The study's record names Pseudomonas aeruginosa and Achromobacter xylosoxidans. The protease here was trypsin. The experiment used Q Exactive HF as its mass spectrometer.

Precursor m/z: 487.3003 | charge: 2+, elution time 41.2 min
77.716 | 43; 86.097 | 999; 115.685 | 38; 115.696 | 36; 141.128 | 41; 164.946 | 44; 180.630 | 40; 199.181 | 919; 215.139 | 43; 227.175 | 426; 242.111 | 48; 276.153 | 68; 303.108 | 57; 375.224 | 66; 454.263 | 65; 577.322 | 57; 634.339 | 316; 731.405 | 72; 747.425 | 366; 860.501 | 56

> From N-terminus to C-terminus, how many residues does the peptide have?
A total of 9 residues.

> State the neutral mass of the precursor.
Take the m/z, subtract 1.00728, multiply what remains by 2, and you get 972.586 Da.

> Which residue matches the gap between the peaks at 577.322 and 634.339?
The spacing comes out at 57.017. That corresponds to glycine (G), residue mass 57.021.

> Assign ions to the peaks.
86.097 [immonium L/I] | 199.181 [a2+] | 227.175 [b2+] | 276.153 [y2+] | 375.224 [y3+] | 577.322 [y5+] | 634.339 [y6+] | 747.425 [y7+] | 860.501 [y8+]

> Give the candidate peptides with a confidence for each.
LLLGTTVEK (99%)

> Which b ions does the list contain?
b2.

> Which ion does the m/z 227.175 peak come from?
m/z 227.175 = b2+; the first 2 residues (LL), charge 1+.

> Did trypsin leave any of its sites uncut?
No.